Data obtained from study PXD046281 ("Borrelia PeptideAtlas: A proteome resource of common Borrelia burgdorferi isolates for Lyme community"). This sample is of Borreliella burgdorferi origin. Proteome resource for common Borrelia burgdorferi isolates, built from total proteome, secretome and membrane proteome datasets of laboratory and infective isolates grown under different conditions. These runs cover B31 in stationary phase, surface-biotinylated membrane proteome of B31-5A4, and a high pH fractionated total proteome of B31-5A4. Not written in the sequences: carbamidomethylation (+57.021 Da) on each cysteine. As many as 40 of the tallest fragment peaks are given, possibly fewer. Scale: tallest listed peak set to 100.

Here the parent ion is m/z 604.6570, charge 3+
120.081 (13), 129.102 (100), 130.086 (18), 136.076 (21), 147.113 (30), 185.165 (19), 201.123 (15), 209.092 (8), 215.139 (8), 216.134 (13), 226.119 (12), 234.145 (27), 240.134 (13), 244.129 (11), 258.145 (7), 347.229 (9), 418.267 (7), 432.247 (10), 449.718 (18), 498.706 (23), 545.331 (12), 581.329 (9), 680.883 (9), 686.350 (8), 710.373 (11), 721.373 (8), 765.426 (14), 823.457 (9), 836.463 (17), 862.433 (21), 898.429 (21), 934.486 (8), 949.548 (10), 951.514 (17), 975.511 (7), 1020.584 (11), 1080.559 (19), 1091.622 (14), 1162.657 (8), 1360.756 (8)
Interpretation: not identified
Precursor neutral mass: 1810.949 Da